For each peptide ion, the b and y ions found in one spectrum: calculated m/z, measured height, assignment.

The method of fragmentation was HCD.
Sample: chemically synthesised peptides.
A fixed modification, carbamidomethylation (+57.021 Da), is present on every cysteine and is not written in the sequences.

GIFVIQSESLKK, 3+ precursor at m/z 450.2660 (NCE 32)
147.113	180	y1
171.113	360	b2
238.166	30	y4²⁺
275.208	210	y2
318.181	150	b3
346.203	20	y6²⁺
388.292	60	y3
410.232	90	y7²⁺
417.250	40	b4
466.774	500	y8²⁺
475.324	240	y4
516.308	180	y9²⁺
589.843	200	y10²⁺
604.366	130	y5
691.398	949	y6
819.457	749	y7
932.541	999	y8
1031.609	90	y9

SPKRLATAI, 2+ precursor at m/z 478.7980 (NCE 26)
132.102	160	y1
185.092	80	b2
203.139	160	y2
304.187	60	y3
313.187	10	b3
327.208	60	b6²⁺
375.224	10	y4
377.732	320	b7²⁺
386.756	240	y7²⁺
413.251	999	b8²⁺
435.282	300	y8²⁺
469.288	40	b4
582.372	40	b5
644.409	70	y6
653.409	160	b6
754.457	80	b7
772.504	110	y7
825.494	170	b8

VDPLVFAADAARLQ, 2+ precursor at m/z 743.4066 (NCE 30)
147.076	90	y1
215.103	30	b2
260.160	40	y2
312.155	160	b3
416.262	70	y3
425.239	320	b4
487.299	80	y4
524.308	230	b5
558.336	170	y5
636.359	170	y12²⁺
671.376	70	b6
673.363	200	y6
742.413	40	b7
744.400	340	y7
813.451	10	b8
815.437	410	y8
962.505	999	y9
1061.574	320	y10
1174.658	50	y11
1226.653	30	b12
1271.711	40	y12
1339.737	10	b13

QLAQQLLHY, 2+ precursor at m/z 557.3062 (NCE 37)
182.081	60	y1
242.150	140	b2
313.187	130	b3
319.140	999	y2
432.224	220	y3
441.246	180	b4
466.769	30	b8²⁺
493.277	10	y8²⁺
545.308	120	y4
673.367	80	y5
801.425	40	y6
872.462	190	y7
985.547	20	y8